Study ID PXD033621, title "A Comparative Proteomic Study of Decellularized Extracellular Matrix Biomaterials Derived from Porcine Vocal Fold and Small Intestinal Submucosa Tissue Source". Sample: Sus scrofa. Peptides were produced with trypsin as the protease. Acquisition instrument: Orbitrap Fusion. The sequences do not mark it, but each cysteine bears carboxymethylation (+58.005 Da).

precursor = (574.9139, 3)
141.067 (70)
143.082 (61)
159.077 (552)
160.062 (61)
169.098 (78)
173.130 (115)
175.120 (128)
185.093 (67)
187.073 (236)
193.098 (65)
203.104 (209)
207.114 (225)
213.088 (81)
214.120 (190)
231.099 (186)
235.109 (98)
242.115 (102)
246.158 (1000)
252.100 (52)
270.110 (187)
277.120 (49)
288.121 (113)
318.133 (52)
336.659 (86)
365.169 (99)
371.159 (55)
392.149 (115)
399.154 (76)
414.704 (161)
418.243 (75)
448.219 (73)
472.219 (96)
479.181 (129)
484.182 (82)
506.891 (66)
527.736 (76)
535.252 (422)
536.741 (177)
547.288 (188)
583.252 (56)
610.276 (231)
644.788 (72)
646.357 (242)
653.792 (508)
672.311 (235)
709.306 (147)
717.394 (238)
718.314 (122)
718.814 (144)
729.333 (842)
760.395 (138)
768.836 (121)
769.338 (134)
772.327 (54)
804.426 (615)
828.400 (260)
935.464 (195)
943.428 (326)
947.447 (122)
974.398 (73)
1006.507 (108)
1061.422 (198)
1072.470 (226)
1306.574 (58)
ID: DATESFEDVGHSSDAR
Estimated confidence: very strong, 99%
Next best: -
Monoisotopic mass: 1721.7129 Da | Bonds covered: 13 of 15
Explained peaks:
y1	175.120
y2	246.158
y4	448.219
y5	535.252
y6	672.311
y6++	336.659
y7	729.333
y7++	365.169
y8	828.400
y8++	414.704
y9	943.428
y9++	472.219
y10	1072.470
y10++	536.741
y11++	610.276
y12	1306.574
y12++	653.792
y13++	718.314
y14++	768.836
b2	187.073
b3	288.121
y10-H2O++	527.736
y12-H2O++	644.788
y13-H2O++	709.306
b3-H2O	270.110
b4-H2O	399.154
a2	159.077
internal-TE-CO	203.104
internal-SF-CO	207.114
internal-TE-H2O	213.088
internal-TE	231.099
internal-SF	235.109
internal-FE	277.120
internal-TES	318.133
internal-FED	392.149
internal-SFED	479.181
y13++ isotope	718.814
y14++ isotope	769.338